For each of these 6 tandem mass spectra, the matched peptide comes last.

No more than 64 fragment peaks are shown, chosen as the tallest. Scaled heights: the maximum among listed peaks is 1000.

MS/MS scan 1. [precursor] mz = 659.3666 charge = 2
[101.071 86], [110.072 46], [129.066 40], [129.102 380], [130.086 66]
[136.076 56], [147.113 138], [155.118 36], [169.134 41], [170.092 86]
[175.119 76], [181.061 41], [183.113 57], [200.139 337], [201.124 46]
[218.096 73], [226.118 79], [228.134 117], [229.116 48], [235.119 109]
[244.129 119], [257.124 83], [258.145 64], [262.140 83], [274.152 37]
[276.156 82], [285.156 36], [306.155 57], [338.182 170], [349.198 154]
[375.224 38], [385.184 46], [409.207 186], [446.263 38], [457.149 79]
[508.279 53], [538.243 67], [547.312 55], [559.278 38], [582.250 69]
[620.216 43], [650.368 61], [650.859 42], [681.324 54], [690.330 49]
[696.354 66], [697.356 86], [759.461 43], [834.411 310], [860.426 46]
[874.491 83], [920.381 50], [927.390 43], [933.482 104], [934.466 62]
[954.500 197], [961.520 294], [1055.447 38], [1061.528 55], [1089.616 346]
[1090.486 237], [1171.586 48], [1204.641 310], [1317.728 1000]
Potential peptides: {"IDKSDVLTAVEK": "99%"}
Precursor error: -0.1 ppm | Intensity explained: 44%
Assignments:
- 147.11: y1
- 276.16: y2
- 375.22: y3
- 446.26: y4
- 547.31: y5
- 759.46: y7
- 874.49: y8
- 961.52: y9
- 1089.62: y10
- 1204.64: y11
- 229.12: b2
- 559.28: b5
- 129.10: y1-H2O
- 130.09: y1-NH3
- 258.15: y2-H2O
- 201.12: a2
- 650.37: prec-H2O++
- 650.86: prec-NH3++
- 1317.73: prec

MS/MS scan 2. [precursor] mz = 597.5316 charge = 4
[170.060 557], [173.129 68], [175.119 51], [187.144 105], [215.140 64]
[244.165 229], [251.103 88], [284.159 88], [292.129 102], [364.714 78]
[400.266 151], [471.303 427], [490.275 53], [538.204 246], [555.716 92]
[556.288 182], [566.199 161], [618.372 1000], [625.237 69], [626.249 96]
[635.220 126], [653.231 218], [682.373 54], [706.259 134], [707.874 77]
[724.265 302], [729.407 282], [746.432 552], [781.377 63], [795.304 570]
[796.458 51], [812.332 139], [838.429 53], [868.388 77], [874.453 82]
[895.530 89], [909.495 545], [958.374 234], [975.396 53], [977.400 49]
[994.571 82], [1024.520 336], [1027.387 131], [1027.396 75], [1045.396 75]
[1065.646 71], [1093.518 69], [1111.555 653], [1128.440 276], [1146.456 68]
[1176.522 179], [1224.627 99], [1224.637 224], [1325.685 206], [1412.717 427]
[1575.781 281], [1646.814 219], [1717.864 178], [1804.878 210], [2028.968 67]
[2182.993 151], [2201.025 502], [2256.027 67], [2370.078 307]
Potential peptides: {"WGDSHSAAYSTLSDYQFARPK": "99%"}
Precursor error: -0.2 ppm | Intensity explained: 56%
Assignments:
- 244.17: y2
- 400.27: y3
- 471.30: y4
- 618.37: y5
- 746.43: y6
- 909.50: y7
- 1024.52: y8
- 1111.56: y9
- 1224.64: y10
- 1325.69: y11
- 1412.72: y12
- 1575.78: y13
- 1646.81: y14
- 1717.86: y15
- 1804.88: y16
- 2028.97: y18
- 2201.03: y20
- 812.33: b8
- 975.40: b9
- 729.41: y6-NH3
- 187.14: internal TL-CO
- 215.14: internal TL
- 251.10: internal YS
- 292.13: internal YQ

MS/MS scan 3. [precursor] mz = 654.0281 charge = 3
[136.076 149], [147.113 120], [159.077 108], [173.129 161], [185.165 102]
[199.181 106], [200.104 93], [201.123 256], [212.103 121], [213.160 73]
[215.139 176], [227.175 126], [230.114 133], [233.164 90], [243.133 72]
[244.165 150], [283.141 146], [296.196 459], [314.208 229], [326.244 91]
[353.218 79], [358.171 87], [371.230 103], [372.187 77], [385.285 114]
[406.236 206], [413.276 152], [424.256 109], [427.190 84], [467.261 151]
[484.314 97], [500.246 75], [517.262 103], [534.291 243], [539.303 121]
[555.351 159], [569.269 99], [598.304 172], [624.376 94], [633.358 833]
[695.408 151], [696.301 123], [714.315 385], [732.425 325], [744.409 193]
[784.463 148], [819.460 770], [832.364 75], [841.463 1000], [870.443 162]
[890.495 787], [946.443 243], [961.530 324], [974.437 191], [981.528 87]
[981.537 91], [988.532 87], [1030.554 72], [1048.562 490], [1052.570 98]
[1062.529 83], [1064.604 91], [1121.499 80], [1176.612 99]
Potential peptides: {"LSLVAASAAQSAASVVQTGTK": "99%"}
Precursor error: -0.6 ppm | Intensity explained: 57%
Assignments:
- 147.11: y1
- 534.29: y5
- 633.36: y6
- 732.43: y7
- 819.46: y8
- 890.50: y9
- 961.53: y10
- 1048.56: y11
- 201.12: b2
- 314.21: b3
- 413.28: b4
- 484.31: b5
- 555.35: b6
- 784.46: b9
- 517.26: y5-NH3
- 1030.55: y11-H2O
- 296.20: b3-H2O
- 624.38: b7-H2O
- 695.41: b8-H2O
- 981.54: b11-H2O
- 1052.57: b12-H2O
- 173.13: a2
- 159.08: internal AS
- 185.17: internal LV-CO
- 200.10: internal AQ
- 212.10: internal QT-H2O
- 213.16: internal LV
- 230.11: internal QT
- 358.17: internal SAAQ
- 371.23: internal SLVA

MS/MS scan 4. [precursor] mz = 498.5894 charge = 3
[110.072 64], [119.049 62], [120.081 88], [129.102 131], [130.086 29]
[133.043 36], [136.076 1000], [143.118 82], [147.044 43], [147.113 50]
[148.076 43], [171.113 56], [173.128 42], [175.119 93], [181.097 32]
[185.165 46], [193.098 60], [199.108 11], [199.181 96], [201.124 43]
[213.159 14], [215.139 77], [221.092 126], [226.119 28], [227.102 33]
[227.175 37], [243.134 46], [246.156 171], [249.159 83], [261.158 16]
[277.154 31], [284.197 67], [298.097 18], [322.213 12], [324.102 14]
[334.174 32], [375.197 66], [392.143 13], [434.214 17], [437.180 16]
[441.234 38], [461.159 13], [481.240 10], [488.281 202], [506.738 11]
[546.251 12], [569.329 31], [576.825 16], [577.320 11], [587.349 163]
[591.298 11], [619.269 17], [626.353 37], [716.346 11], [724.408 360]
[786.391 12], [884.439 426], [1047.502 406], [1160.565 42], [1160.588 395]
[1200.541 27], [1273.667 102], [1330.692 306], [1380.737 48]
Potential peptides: {"YGILYC[Carbamidomethyl]HVIEAR": "99%"}
Precursor error: -2.2 ppm | Intensity explained: 82%
Assignments:
- 175.12: y1
- 246.16: y2
- 375.20: y3
- 488.28: y4
- 587.35: y5
- 724.41: y6
- 884.44: y7
- 1047.50: y8
- 1160.59: y9
- 1273.67: y10
- 1330.69: y11
- 221.09: b2
- 334.17: b3
- 434.21: y7-NH3++
- 193.10: a2
- 143.12: internal GI-CO
- 171.11: internal GI
- 185.17: internal VI-CO
- 199.18: internal IL-CO
- 213.16: internal VI
- 215.14: internal IE-CO
- 227.18: internal IL
- 243.13: internal IE
- 249.16: internal LY-CO
- 277.15: internal LY
- 284.20: internal GIL
- 298.10: internal C[Carbamidomethyl]H
- 324.10: internal YC[Carbamidomethyl]
- 461.16: internal YC[Carbamidomethyl]H
- 110.07: H immonium
- 133.04: C(cam) immonium
- 136.08: Y immonium

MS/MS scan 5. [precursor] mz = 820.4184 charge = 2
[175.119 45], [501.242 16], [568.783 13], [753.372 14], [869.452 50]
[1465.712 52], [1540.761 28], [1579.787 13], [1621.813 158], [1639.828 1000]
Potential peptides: {"VFKEHLDGGRPGGDR": "90%"}
Precursor error: -0.2 ppm | Intensity explained: 88%
Assignments:
- 175.12: y1
- 501.24: y5
- 568.78: y11++
- 1540.76: y14
- 869.45: b7
- 1465.71: b14
- 753.37: y8-H2O
- 1639.83: prec

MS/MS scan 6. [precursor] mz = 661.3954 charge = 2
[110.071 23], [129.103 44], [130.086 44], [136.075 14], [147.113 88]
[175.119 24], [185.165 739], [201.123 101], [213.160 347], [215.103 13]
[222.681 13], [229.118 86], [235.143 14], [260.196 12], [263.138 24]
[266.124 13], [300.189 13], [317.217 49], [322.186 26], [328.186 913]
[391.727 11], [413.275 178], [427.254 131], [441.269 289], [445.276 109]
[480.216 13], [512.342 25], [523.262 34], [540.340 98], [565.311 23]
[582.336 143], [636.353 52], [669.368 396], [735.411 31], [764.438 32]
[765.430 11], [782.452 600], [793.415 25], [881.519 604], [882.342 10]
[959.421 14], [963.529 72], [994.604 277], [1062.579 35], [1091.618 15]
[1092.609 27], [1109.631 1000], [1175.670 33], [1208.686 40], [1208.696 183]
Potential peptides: {"IVDIVLSHQGIK": "99%"}
Precursor error: -0.2 ppm | Intensity explained: 94%
Assignments:
- 147.11: y1
- 260.20: y2
- 317.22: y3
- 445.28: y4
- 582.34: y5
- 669.37: y6
- 782.45: y7
- 391.73: y7++
- 881.52: y8
- 994.60: y9
- 1109.63: y10
- 1208.70: y11
- 213.16: b2
- 328.19: b3
- 441.27: b4
- 540.34: b5
- 1175.67: b11
- 129.10: y1-H2O
- 130.09: y1-NH3
- 565.31: y5-NH3
- 764.44: y7-H2O
- 765.43: y7-NH3
- 1091.62: y10-H2O
- 1092.61: y10-NH3
- 185.17: a2
- 300.19: a3
- 413.28: a4
- 512.34: a5
- 201.12: internal LS
- 215.10: internal VD
- 229.12: internal DI
- 266.12: internal HQ
- 427.25: internal VDIV
- 110.07: H immonium

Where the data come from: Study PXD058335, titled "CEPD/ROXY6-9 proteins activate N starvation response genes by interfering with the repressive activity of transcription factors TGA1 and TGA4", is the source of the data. Derived from Arabidopsis thaliana. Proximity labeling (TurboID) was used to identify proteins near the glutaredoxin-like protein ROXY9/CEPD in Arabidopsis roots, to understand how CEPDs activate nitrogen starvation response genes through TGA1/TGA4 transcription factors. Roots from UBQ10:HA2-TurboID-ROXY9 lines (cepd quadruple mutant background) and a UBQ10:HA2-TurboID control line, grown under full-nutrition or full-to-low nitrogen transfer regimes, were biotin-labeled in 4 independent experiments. Protein digestion was performed with trypsin. The mass spectrometer used for acquisition was Q Exactive HF. Fragments with a clear isotope pattern were recalculated as singly charged ions.